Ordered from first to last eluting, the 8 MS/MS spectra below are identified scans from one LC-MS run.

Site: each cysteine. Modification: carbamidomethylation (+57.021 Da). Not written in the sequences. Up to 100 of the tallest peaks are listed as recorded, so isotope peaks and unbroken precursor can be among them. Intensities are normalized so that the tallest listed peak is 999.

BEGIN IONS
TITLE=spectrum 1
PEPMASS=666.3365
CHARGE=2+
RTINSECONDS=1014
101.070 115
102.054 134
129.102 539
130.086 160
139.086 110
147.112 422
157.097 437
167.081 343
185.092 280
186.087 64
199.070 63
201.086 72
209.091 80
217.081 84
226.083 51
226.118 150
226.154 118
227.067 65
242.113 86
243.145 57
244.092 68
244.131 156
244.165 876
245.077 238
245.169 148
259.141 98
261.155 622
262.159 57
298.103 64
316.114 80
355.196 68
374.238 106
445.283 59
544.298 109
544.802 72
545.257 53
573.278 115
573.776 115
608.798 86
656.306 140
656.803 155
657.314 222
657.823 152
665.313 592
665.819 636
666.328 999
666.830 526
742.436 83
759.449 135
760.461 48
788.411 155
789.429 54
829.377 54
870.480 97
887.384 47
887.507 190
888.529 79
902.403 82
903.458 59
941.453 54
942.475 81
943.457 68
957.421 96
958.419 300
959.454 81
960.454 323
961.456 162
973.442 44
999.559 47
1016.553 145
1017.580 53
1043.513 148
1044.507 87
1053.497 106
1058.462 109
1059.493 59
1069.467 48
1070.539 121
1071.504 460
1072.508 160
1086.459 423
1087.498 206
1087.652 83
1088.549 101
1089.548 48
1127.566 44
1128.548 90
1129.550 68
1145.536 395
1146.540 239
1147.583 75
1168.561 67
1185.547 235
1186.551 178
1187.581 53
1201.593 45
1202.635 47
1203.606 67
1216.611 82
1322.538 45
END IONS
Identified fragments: Imm-Q (101.07) | a1 (102.05) | y1-H2O (129.10) | y1-NH3 (130.09) | y1 (147.11) | a2 (217.08) | b2-H2O (227.07) | y2-H2O (243.15) | y2-NH3 (244.13) | b2 (245.08) | y2 (261.16) | y2 iso1 (262.16) | b3-H2O (298.10) | b3 (316.11) | y3 (374.24) | y4 (445.28) | y10²⁺ (544.30) | y10²⁺ iso1 (544.80) | precursor²⁺ (666.33) | precursor²⁺ iso1 (666.83) | y7 (759.45) | y8-NH3 (870.48) | b8 (887.38) | y8 (887.51) | b9 (958.42) | y9 (1016.55) | a10 (1043.51) | b10-H2O (1053.50) | b10 (1071.50) | b10 iso1 (1072.51) | b11 (1185.55) | b11 iso1 (1186.55)
Best candidate: EN[+0.9840]AEQSRAAINK [0.90]
Modified residues: deamidation on N2; Molecular formula: C53H90N18O22

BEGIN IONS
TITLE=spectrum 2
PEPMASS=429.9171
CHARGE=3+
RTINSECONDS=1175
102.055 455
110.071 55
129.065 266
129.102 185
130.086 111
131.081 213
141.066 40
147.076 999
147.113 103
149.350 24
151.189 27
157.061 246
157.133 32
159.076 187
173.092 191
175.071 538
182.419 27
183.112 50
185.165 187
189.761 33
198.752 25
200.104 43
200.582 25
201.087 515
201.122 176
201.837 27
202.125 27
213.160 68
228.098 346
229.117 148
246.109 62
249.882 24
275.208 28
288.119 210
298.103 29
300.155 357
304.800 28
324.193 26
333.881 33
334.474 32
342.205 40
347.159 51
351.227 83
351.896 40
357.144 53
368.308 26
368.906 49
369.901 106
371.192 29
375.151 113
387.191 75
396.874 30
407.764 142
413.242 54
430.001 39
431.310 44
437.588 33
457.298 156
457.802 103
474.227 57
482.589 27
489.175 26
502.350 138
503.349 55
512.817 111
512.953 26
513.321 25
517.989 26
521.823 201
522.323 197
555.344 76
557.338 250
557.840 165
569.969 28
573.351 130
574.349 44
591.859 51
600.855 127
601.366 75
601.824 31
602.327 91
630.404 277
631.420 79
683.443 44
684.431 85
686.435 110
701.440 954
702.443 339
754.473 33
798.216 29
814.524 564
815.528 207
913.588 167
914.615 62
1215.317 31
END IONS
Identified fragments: Imm-E (102.06) | y1-H2O (129.10) | y1-NH3 (130.09) | internal SA-CO (131.08) | internal SA-H2O (141.07) | a2 (147.08) | y1 (147.11) | b2-H2O (157.06) | internal SA (159.08) | internal AE-CO (173.09) | b2 (175.07) | internal VI-CO (185.17) | internal AQ (200.10) | internal AE (201.09) | internal EV-CO (201.12) | internal EV-CO iso1 (202.13) | internal VI (213.16) | b3-H2O (228.10) | internal EV (229.12) | b3 (246.11) | y2 (275.21) | internal SAE (288.12) | internal AEV (300.16) | y6²⁺ (351.23) | b4-H2O (357.14) | b4 (375.15) | y7²⁺ (407.76) | internal AEVI (413.24) | y8²⁺ (457.30) | y8²⁺ iso1 (457.80) | b5 (474.23) | y4 (502.35) | y4 iso1 (503.35) | y9-H2O²⁺ (512.82) | y9-H2O²⁺ iso1 (513.32) | y9²⁺ (521.82) | y9²⁺ iso1 (522.32) | y10²⁺ (557.34) | y10²⁺ iso1 (557.84) | y11-H2O²⁺ (591.86) | y11²⁺ (600.86) | y5 (630.40) | y6 (701.44) | y6 iso1 (702.44) | y7 (814.52) | y7 iso1 (815.53) | y8 (913.59)
Best candidate: SSAEVIAQARKK [0.99]
Modified residues: none; Molecular formula: C54H98N18O18

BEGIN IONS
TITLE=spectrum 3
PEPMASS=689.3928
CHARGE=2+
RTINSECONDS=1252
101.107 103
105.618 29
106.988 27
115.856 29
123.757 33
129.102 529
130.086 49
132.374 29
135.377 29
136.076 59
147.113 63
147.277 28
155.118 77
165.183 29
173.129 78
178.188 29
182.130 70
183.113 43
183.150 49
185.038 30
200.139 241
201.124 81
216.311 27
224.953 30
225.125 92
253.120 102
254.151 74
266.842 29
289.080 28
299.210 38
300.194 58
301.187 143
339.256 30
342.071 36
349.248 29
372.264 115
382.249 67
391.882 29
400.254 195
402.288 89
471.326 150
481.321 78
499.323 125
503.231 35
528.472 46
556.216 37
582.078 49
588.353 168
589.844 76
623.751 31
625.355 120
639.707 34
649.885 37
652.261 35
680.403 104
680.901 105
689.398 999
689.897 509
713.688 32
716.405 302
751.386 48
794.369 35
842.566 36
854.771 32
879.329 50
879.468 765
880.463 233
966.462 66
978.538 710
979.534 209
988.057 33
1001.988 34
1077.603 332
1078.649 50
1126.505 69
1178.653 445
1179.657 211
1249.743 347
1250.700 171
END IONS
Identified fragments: a1 (101.11) | y1-H2O (129.10) | y1-NH3 (130.09) | Imm-Y (136.08) | y1 (147.11) | internal TV-CO (173.13) | b2-H2O (182.13) | b2-NH3 (183.11) | b2 (200.14) | internal TV (201.12) | internal TVV (300.19) | b3 (301.19) | b4-H2O (382.25) | b4 (400.25) | a5 (471.33) | b5 (499.32) | y11²⁺ (625.36) | precursor²⁺ (689.40) | precursor²⁺ iso1 (689.90) | y6 (716.41) | y7 (879.47) | y7 iso1 (880.46) | y8 (978.54) | y8 iso1 (979.53) | y9 (1077.60) | y10 (1178.65) | y10 iso1 (1179.66)
Best candidate: KATVVYQGERVK [0.99]
Modified residues: none; Molecular formula: C61H104N18O18

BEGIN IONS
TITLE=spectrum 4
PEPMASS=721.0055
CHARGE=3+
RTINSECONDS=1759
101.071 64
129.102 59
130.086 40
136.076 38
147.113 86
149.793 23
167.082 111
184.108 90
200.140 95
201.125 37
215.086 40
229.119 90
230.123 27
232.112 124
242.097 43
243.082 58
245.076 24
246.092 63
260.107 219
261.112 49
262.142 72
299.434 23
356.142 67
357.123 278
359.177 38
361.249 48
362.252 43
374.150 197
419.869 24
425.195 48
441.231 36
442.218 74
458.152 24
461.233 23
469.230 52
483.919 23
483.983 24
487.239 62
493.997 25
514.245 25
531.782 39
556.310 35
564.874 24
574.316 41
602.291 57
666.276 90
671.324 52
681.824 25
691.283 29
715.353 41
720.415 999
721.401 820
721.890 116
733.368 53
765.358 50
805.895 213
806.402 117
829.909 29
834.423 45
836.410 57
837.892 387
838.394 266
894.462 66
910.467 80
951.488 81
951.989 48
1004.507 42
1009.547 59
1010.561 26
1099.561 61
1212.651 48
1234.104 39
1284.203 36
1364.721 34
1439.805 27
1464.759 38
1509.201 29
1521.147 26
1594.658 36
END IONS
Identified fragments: a1 (101.07) | y1-H2O (129.10) | y1-NH3 (130.09) | y1 (147.11) | a2 (232.11) | b2-H2O (242.10) | b2-NH3 (243.08) | internal ED (245.08) | internal MN (246.09) | b2 (260.11) | b2 iso1 (261.11) | y2 (262.14) | b3-H2O (356.14) | b3-NH3 (357.12) | internal MNI (359.18) | b3 (374.15) | b4-H2O (469.23) | b4 (487.24) | y6 (666.28) | y7 (765.36) | y17-CH4SO²⁺ (805.90) | y17-CH4SO²⁺ iso1 (806.40) | y17²⁺ (837.89) | y17²⁺ iso1 (838.39)
Best candidate: QMNIPGGDRSTPAAVGAM[+15.9949]EDK [0.90]
Modified residues: oxidation on M18; Molecular formula: C87H145N27O33S2

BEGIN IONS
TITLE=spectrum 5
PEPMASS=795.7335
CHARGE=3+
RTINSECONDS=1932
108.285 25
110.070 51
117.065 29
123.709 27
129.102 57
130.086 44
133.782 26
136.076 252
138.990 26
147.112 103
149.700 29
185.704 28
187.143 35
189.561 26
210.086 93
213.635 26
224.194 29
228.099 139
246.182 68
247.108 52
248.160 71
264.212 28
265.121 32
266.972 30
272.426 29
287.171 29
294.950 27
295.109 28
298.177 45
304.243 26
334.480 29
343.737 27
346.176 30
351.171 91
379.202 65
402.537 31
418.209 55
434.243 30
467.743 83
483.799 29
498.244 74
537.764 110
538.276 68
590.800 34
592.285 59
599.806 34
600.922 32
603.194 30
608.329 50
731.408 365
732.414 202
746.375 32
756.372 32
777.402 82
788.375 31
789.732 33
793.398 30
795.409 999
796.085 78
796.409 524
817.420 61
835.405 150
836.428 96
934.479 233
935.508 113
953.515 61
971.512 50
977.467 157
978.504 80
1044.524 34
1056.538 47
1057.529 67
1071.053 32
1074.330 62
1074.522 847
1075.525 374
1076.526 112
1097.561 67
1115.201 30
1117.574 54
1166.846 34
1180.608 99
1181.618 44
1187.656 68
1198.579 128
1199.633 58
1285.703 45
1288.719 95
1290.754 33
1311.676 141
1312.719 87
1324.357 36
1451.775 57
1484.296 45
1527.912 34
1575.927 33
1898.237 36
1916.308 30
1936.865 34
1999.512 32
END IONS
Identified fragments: y1-H2O (129.10) | y1-NH3 (130.09) | Imm-Y (136.08) | y1 (147.11) | b2-H2O (210.09) | b2 (228.10) | internal YT-H2O (247.11) | y2 (248.16) | internal YT (265.12) | y3 (379.20) | b7²⁺ (418.21) | b8²⁺ (467.74) | y9²⁺ (537.76) | b10-H2O²⁺ (590.80) | b5-H2O (592.29) | b10²⁺ (599.81) | precursor-H2O³⁺ (789.73) | y6 (793.40) | b7 (835.41) | b8 (934.48) | y8 (977.47) | y18-NH3²⁺ (1071.05) | y9 (1074.52) | y9 iso1 (1075.53) | y9 iso2 (1076.53) | b9 (1097.56) | b10 (1198.58) | b11 (1311.68)
Best candidate: [+42.0106]-GQPREPQVYTLPPSREEMTK [0.99]
Modified residues: acetylation on the N-terminus; Molecular formula: C103H165N29O34S

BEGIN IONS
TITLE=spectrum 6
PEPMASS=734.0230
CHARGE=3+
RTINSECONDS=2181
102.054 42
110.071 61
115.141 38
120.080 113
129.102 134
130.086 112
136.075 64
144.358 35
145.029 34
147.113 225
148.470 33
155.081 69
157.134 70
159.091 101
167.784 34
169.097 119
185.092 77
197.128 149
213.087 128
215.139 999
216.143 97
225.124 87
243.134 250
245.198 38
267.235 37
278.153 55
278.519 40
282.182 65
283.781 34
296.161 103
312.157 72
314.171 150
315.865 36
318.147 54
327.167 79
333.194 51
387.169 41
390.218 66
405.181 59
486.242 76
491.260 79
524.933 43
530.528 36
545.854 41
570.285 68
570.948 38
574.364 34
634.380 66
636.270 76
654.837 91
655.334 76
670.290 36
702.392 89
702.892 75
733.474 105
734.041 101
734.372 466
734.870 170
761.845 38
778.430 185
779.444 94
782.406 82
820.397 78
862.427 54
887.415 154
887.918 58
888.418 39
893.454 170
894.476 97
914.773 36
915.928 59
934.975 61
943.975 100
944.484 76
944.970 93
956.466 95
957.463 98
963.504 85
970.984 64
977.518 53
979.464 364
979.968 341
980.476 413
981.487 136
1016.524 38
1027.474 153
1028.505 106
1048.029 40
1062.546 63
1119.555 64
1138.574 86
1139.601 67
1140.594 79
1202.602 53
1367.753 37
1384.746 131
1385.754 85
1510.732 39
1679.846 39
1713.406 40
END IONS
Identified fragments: a1 (102.05) | Imm-F (120.08) | y1-H2O (129.10) | y1-NH3 (130.09) | y1 (147.11) | a2 (215.14) | a2 iso1 (216.14) | b2-H2O (225.12) | b2 (243.13) | y2 (278.15) | b3-H2O (296.16) | b3 (314.17) | y7 (778.43) | b7-H2O (782.41) | y8 (893.45) | y18²⁺ (979.46) | y18²⁺ iso1 (979.97) | y18²⁺ iso2 (980.48) | b19²⁺ (1027.47)
Best candidate: EIALGRCFDGTSDGSSRIMK [0.90]
Modified residues: only the fixed ones; Molecular formula: C90H150N28O32S2

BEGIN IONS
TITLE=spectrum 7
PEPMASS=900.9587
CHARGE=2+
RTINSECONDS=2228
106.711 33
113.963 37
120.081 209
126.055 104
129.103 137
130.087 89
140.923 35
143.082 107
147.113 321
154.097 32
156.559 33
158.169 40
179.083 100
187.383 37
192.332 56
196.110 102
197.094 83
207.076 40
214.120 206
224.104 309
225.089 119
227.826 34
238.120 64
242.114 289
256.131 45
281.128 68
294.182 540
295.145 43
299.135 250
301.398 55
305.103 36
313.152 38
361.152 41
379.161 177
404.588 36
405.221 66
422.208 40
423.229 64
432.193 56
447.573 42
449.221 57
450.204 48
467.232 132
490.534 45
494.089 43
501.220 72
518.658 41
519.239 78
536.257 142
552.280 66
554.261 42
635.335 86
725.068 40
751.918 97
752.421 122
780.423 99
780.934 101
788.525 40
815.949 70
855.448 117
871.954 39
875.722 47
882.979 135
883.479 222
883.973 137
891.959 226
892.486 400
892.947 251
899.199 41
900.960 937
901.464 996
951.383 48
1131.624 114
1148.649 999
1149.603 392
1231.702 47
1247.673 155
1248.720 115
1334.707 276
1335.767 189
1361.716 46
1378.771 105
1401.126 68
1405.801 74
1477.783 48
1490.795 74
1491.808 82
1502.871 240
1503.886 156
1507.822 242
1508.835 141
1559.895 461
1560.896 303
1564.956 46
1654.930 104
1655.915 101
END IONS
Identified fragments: Imm-F (120.08) | y1-H2O (129.10) | y1-NH3 (130.09) | a1 (143.08) | y1 (147.11) | a2 (214.12) | b2-H2O (224.10) | b2-NH3 (225.09) | internal PAS-H2O (238.12) | b2 (242.11) | internal PAS (256.13) | b3-H2O (281.13) | y2 (294.18) | b3 (299.14) | internal GPAS (313.15) | b4-NH3 (379.16) | y3-H2O (405.22) | y3 (423.23) | b5-H2O (449.22) | b5-NH3 (450.20) | b5 (467.23) | b6-H2O (536.26) | y4 (552.28) | b6 (554.26) | y14²⁺ (780.42) | precursor-H2O²⁺ (891.96) | precursor²⁺ (900.96) | precursor²⁺ iso1 (901.46) | y10 (1247.67) | y11 (1334.71)
Best candidate: [+42.0106]-QAGPASVPLRTEEEFK [0.90]
Modified residues: acetylation on the N-terminus; Molecular formula: C79H125N21O27

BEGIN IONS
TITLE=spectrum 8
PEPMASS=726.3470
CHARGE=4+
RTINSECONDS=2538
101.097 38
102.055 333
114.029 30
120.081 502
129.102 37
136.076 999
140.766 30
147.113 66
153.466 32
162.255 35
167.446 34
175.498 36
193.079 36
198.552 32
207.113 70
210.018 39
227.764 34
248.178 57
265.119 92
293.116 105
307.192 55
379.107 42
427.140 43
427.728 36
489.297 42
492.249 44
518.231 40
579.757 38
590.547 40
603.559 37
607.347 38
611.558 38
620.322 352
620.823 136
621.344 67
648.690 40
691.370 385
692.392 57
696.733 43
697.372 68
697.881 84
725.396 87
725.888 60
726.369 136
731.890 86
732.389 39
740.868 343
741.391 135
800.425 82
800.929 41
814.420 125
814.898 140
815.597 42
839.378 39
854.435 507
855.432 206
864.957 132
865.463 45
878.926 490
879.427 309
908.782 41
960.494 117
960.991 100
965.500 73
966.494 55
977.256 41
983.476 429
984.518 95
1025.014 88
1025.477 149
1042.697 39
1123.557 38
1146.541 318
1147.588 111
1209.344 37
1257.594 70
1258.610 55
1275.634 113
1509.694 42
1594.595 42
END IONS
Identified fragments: a1 (102.06) | Imm-F (120.08) | y1-H2O (129.10) | Imm-Y (136.08) | y1 (147.11) | internal EY-CO (265.12) | internal EY (293.12) | y3 (489.30) | y7²⁺ (492.25) | b10²⁺ (620.32) | b10²⁺ iso1 (620.82) | y5 (691.37) | b13²⁺ (740.87) | y6 (854.44) | y6 iso1 (855.43) | b15²⁺ (878.93) | b15²⁺ iso1 (879.43) | y7 (983.48) | y8 (1146.54) | y11 (1509.69)
Best candidate: EREQPPRFAQPGSFEYEYAMRWK [0.90]
Modified residues: none; Molecular formula: C132H188N36O37S

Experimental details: Sample from Homo sapiens. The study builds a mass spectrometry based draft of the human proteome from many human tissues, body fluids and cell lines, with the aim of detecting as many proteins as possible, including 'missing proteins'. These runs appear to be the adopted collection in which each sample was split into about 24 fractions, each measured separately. For digestion, trypsin was used. Method used for fragmentation: HCD.